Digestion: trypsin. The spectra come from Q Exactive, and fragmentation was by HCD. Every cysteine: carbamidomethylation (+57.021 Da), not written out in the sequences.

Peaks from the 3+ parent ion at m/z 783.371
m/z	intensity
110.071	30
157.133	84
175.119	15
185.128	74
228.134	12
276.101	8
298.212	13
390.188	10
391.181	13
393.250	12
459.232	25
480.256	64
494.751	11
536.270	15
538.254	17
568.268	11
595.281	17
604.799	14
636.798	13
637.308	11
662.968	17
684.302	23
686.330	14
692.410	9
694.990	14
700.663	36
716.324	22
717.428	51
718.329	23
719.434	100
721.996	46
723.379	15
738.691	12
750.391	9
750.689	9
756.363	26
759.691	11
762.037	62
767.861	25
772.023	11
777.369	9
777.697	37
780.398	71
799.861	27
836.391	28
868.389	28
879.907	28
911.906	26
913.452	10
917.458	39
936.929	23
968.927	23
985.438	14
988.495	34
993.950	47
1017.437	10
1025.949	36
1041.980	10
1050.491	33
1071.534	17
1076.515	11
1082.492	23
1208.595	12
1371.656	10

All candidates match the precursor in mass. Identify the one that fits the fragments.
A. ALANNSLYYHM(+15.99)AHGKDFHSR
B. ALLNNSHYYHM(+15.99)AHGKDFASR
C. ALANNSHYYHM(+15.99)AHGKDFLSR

B
The number of matched b and y ions is 3 for A, 24 for B and 4 for C.

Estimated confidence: 99%
Marked peaks: 175.12 y1+, 480.26 y4+, 595.28 y5+, 723.38 y6+, 780.40 y7+, 917.46 y8+, 459.23 y8++, 988.50 y9+, 494.75 y9++, 568.27 y10++, 636.80 y11++, 718.33 y12++, 799.86 y13++, 868.39 y14++, 911.91 y15++, 968.93 y16++, 1025.95 y17++, 684.30 y17+++, 1082.49 y18++, 722.00 y18+++, 759.69 y19+++, 185.13 b2+, 298.21 b3+, 750.39 b7+, 913.45 b8+, 1076.52 b9+, 716.32 b12++, 1071.53 y10-CH4SO+, 536.27 y10-CH4SO++, 1208.60 y11-CH4SO+, 604.80 y11-CH4SO++, 1371.66 y12-CH4SO+, 686.33 y12-CH4SO++, 767.86 y13-CH4SO++, 836.39 y14-CH4SO++, 879.91 y15-CH4SO++, 936.93 y16-CH4SO++, 993.95 y17-CH4SO++, 1017.44 y17-NH3++, 1050.49 y18-CH4SO++, 157.13 a2+, 762.04 prec-CH4SO+++, 777.37 prec-H2O+++, 777.70 prec-NH3+++, 228.13 internal-LN, 110.07 H immonium